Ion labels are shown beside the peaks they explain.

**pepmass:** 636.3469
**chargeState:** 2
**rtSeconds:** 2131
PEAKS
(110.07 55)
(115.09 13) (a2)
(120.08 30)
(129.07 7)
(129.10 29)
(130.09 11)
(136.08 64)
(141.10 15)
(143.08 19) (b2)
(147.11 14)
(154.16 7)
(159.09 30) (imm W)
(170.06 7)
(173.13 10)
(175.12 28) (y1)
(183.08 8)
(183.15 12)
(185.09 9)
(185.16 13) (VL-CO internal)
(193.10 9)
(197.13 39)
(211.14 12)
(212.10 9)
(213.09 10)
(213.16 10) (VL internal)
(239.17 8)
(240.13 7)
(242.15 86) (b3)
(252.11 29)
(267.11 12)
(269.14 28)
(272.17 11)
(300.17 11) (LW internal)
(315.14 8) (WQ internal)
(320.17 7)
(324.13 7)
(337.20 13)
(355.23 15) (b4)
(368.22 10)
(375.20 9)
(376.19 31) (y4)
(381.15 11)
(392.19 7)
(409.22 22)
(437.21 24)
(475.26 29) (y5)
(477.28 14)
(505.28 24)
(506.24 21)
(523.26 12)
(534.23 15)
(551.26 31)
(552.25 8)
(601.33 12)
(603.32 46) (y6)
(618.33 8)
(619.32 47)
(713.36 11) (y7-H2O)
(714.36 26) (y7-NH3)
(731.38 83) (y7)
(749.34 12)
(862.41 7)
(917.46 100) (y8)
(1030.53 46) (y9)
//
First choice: AAVLWQQVGGSR [99%]
Mods: none | Precursor mass error: +0.8 ppm | Explained intensity: 44%

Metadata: Protein cleavage by trypsin. Acquired on Q Exactive with HCD.